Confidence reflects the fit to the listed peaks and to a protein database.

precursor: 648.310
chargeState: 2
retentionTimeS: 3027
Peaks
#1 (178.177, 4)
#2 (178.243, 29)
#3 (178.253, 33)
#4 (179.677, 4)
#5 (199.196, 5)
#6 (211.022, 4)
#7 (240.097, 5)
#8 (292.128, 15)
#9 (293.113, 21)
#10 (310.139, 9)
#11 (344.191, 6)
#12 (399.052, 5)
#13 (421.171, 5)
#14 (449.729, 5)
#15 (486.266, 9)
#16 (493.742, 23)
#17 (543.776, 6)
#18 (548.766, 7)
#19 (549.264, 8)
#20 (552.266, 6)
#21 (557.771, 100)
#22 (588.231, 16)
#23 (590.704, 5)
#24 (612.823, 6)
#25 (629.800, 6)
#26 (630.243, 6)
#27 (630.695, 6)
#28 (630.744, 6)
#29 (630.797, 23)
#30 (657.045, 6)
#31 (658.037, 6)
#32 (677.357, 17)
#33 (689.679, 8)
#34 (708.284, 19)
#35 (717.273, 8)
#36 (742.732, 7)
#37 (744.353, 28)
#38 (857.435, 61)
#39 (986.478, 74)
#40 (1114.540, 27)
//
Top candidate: SEIREELEQY [0.99]
PTMs: none
Chemical formula: C55H86N14O22
Calculated monoisotopic mass: 1294.6041 Da
Bonds covered: 5 of 9
Protein's organism: Homo sapiens
Precursor neutral mass: 1294.605 Da
Order taken from the database: S1-R4
Ions assigned: 310.139 y2+, 552.266 y4+, 486.266 b4+, 744.353 b6+, 857.435 b7+, 986.478 b8+, 493.742 b8++, 1114.540 b9+, 557.771 b9++, 292.128 y2-H2O+, 293.113 y2-NH3+, 421.171 y3-H2O+, 548.766 b9-H2O++, 549.264 b9-NH3++

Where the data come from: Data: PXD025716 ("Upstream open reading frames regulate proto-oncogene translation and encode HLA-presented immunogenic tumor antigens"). The analysed material came from Homo sapiens. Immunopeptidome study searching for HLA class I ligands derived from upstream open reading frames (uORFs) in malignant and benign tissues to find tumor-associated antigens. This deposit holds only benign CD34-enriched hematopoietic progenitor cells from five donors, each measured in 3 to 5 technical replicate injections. Experimental condition: material: CD34-enriched hematopoietic progenitor cells from mobilized blood; clinical group: benign (no hematological malignancy); extract: HLA class I peptides (W6/32 immunoaffinity); method: nano-LC-MS/MS, Orbitrap Fusion Lumos, CID, positive. Enzyme field: none; sample not digested. For these spectra the fragmentation method was CID.